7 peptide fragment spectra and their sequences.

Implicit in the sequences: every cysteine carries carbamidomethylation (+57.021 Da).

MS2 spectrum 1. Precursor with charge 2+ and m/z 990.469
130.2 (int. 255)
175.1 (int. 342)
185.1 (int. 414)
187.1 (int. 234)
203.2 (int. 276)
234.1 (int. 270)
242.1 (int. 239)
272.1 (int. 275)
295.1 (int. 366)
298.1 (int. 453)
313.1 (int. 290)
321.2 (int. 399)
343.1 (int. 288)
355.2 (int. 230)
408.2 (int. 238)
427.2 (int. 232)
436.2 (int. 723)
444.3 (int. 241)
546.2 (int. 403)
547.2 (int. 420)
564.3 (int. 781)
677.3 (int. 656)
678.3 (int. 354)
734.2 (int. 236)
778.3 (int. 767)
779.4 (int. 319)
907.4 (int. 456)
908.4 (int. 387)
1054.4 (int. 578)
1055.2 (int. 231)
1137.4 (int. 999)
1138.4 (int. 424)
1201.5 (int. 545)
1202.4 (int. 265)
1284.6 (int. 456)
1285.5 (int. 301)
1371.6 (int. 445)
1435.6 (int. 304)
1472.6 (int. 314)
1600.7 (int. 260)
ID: TTLGATSFFM[Oxidation]ETLQDSSK - 0.99
Modified residues: oxidation on M10; Residues whose order the peaks leave open: L3-A5, S7-F8, S17-K18
Identified fragments:
130.2 → y1-NH3
175.1 → a2
185.1 → b2-H2O
203.2 → b2
234.1 → y2
298.1 → b3-H2O
321.2 → y3
355.2 → b4-H2O
427.2 → b5-NH3
436.2 → y4
444.3 → b5
546.2 → y5-H2O
547.2 → y5-NH3
564.3 → y5
677.3 → y6
678.3 → y6 13C
778.3 → y7
907.4 → y8
1054.4 → y9
1201.5 → y10
1435.6 → y12

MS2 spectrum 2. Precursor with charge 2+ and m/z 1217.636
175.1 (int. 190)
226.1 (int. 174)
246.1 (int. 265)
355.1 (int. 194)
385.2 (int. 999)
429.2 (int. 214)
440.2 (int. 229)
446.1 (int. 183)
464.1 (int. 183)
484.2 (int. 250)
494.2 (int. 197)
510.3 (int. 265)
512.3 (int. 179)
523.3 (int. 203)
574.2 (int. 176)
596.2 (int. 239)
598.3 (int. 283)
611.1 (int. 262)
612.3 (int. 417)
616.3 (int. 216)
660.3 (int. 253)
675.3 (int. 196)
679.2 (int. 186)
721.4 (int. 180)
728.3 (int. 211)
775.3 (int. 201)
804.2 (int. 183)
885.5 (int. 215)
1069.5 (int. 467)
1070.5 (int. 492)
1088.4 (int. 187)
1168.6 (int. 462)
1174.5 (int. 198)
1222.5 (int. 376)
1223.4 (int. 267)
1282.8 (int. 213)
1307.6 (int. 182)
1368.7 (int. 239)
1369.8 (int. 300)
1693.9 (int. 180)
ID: IFM[Oxidation]SNDITQSLVNETIQVPIR - 0.90
Modified residues: oxidation on M3; Residues whose order the peaks leave open: I1-Q9, S10-L11, N13-I16, P19-I20
Identified fragments:
175.1 → y1
385.2 → y3
484.2 → y4
612.3 → y5
1069.5 → y9
1168.6 → y10
1368.7 → y12
1693.9 → y15-NH3

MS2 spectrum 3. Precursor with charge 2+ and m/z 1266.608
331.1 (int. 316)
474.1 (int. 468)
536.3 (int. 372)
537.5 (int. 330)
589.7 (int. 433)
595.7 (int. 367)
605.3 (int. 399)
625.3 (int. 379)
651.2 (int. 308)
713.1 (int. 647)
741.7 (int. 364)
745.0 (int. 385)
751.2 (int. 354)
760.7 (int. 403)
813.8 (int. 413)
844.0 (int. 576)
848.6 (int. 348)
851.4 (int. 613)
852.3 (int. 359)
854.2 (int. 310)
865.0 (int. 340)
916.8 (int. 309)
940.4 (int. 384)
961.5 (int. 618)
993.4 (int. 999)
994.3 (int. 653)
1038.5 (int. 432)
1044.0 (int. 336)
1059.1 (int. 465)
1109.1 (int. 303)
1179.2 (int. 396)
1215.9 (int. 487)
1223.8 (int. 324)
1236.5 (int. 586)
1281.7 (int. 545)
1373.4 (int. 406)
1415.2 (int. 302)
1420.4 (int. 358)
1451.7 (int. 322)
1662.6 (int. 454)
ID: SQISNINNPITNSGVAATVDCNSR - 0.90
Modified residues: only the fixed ones; Residues whose order the peaks leave open: S1-S4, N5-I10, T11-N12, S13-V15, T18-V19, C21-R24
Identified fragments:
536.3 → y4
625.3 → b6-H2O
651.2 → y5
851.4 → y7
852.3 → y7 13C
993.4 → y9
994.3 → y9 13C
1059.1 → y20(2+)
1236.5 → y12
1451.7 → y14

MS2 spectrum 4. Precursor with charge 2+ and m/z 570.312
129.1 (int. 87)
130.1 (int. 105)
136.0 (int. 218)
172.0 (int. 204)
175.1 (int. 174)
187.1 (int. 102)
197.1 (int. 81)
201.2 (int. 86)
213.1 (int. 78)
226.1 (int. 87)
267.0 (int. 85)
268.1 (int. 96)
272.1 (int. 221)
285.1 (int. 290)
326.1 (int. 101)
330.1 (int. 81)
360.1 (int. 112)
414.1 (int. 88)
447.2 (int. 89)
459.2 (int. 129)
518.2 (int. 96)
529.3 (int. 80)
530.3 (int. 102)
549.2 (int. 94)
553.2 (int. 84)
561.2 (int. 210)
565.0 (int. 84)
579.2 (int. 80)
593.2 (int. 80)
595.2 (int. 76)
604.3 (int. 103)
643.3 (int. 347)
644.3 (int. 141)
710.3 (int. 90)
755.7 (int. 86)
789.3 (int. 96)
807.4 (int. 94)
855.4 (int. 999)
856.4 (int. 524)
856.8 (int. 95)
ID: NGIPDLAVANR - 0.99
Modified residues: none; Residues whose order the peaks leave open: N1-G2, P4-D5, A9-N10
Identified fragments:
172.0 → b2
175.1 → y1
267.0 → b3-H2O
268.1 → b3-NH3
272.1 → y2-NH3
285.1 → b3
360.1 → y3
459.2 → y4
530.3 → y5
561.2 → prec-H2O(2+)
593.2 → b6-NH3
643.3 → y6
644.3 → y6 13C
855.4 → y8
856.4 → y8 13C

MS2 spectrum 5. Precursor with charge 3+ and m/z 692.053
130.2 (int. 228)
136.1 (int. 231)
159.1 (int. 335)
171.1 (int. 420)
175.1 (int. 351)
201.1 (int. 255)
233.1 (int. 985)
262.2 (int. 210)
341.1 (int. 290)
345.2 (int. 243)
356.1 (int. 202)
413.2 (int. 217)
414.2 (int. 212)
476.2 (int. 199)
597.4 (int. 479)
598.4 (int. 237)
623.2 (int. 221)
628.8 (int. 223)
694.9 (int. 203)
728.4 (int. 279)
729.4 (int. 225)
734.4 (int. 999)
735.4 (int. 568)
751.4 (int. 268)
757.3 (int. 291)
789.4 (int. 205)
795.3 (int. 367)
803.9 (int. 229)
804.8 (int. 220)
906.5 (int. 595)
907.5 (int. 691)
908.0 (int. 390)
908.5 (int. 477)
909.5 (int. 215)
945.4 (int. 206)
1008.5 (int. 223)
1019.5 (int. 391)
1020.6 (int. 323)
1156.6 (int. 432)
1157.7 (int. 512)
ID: FISTLQEVHIGDHPVLIR - 0.99
Modified residues: none; Residues whose order the peaks leave open: F1-I2, S3-L5, Q6-E7, G11-D12, P14-V15
Identified fragments:
175.1 → y1
201.1 → y3(2+)
233.1 → a2
597.4 → y5
598.4 → y5 13C
628.8 → y11(2+)
734.4 → y6
735.4 → y6 13C
757.3 → y13(2+)
906.5 → y8
907.5 → y16(2+)
1019.5 → y9
1020.6 → y9 13C
1156.6 → y10

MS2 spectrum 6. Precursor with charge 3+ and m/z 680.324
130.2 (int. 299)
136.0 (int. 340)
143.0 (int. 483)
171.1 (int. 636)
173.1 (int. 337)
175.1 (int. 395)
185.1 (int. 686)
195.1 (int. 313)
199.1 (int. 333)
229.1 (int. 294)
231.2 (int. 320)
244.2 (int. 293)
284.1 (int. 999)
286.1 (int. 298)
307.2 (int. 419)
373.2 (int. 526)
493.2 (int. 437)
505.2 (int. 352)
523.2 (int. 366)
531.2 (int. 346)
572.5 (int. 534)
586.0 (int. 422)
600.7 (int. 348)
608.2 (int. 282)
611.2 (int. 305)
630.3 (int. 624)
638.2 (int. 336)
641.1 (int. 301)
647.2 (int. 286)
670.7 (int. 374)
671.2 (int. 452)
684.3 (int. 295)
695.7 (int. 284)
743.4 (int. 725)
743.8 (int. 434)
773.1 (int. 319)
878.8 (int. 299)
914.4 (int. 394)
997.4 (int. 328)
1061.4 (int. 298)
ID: STIAVIDYDM[Oxidation]GNLHSVCK - 0.90
Modified residues: oxidation on M10; Residues whose order the peaks leave open: S1-A4, I6-D7, Y8-D9, G11-N12, S15-V16, C17-K18
Identified fragments:
130.2 → y1-NH3
136.0 → Y immonium
171.1 → b2-H2O
284.1 → b3-H2O
307.2 → y2
373.2 → b4
493.2 → y4
523.2 → y13(3+)
531.2 → y9(2+)
630.3 → y5
670.7 → y11(2+)
743.4 → y6
914.4 → y8
1061.4 → y9

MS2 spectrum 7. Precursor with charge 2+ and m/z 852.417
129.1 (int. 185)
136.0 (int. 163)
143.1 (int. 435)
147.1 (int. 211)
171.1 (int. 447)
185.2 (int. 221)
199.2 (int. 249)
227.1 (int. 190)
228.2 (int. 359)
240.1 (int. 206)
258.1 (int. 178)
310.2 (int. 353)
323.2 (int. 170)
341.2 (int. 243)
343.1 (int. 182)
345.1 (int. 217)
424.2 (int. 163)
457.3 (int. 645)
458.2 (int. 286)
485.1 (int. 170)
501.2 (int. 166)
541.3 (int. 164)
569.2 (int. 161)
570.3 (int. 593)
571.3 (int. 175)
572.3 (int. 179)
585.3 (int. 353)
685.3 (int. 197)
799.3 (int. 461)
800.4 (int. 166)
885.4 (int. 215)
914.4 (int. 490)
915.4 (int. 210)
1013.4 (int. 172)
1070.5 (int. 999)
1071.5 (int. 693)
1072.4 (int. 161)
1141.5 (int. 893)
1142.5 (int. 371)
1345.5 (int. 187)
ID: GLSTGFAGVDNDLFYK - 0.99
Modified residues: none; Residues whose order the peaks leave open: G1-L2, G5-F6
Identified fragments:
129.1 → y1-H2O
136.0 → Y immonium
143.1 → a2
147.1 → y1
171.1 → b2
240.1 → b3-H2O
258.1 → b3
310.2 → y2
341.2 → b4-H2O
457.3 → y3
570.3 → y4
571.3 → y4 13C
685.3 → y5
799.3 → y6
800.4 → y6 13C
914.4 → y7
915.4 → y7 13C
1013.4 → y8
1070.5 → y9
1071.5 → y9 13C
1141.5 → y10
1142.5 → y10 13C
1345.5 → y12

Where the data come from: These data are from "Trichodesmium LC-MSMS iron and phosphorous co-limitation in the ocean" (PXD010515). The sample originates from Trichodesmium erythraeum IMS101. Conditions of this sample: strain: IMS101. Digestion protease: trypsin. Instrument for these spectra: Orbitrap Fusion. Expect fragment mass errors of up to 0.5 m/z.